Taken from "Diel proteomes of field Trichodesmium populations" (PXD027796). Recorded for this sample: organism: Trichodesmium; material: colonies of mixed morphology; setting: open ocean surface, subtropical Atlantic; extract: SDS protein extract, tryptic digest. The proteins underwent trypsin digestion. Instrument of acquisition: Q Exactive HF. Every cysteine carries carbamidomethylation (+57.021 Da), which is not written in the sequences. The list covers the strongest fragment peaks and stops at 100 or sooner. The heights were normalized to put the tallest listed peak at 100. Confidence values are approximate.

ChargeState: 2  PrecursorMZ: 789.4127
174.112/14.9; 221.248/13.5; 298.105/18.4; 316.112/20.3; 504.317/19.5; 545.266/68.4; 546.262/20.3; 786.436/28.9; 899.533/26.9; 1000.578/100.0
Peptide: EGEYVTIKLPSGER (prob. 0.90)
Modified residues: none
Chemical formula: C69H112N18O24
Calculated mass: 1576.8097 Da
Mass error: +0.7 ppm
Share of listed intensity explained: 79%
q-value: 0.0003
Stretches of unproven order: E1-E3, Y4-V5, K8-L9, P10-R14
Peak annotations:
  1000.578 y9
  545.266 y5
  786.436 y7
  899.533 y8
  316.112 b3
  298.105 b3-H2O